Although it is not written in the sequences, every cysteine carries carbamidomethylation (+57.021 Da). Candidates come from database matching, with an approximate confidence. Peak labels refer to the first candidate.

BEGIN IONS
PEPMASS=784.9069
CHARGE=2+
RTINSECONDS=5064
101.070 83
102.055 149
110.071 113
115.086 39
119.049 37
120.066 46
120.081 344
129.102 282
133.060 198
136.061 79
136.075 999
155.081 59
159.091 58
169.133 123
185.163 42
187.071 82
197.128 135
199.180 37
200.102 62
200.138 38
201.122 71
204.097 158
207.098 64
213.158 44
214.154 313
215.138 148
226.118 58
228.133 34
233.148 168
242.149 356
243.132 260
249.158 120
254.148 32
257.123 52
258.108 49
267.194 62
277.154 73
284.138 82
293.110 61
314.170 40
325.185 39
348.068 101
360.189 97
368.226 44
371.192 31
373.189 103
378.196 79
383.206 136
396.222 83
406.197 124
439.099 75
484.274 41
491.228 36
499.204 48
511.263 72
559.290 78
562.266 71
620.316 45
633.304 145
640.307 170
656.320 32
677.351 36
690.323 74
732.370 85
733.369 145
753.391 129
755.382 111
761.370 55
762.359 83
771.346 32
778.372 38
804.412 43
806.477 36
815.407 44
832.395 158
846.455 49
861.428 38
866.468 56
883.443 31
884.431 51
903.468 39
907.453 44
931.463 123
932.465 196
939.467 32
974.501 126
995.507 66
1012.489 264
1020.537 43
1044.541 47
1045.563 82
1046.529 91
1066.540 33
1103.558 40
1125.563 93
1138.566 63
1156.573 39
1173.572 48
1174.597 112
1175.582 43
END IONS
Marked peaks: 120.066 (y1); 233.148 (y2); 1173.572 (y10); 200.102 (b3); 396.222 (b5); 559.290 (b6); 690.323 (b7); 761.370 (b8); 832.395 (b9); 931.463 (b10); 1044.541 (b11); 102.055 (y1-H2O); 215.138 (y2-H2O); 378.196 (y3-H2O); 620.316 (y5-H2O); 101.070 (a2); 368.226 (a5); 733.369 (a8); 903.468 (a10); 226.118 (GAP internal); 242.149 (AAV internal); 325.185 (GAPV internal); 360.189 (PVY internal); 373.189 (MAAV internal); 406.197 (LEY internal); 491.228 (PVYM internal); 562.266 (PVYMA internal); 633.304 (PVYMAA internal); 136.075 (Imm-Y)
Interpretation: AGAPVYMAAVLEYLT
Certainty: near certain, 99%
Also possible: none close
Elemental formula: C73H113N15O21S | Calculated mass: 1567.7956 Da | Cleavages seen: 10 of 14 | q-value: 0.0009 | Precursor neutral mass: 1567.799 Da

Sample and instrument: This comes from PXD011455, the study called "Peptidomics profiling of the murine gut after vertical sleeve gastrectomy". Organism: Mus musculus. No protease was added before measurement. Source instrument: Q Exactive.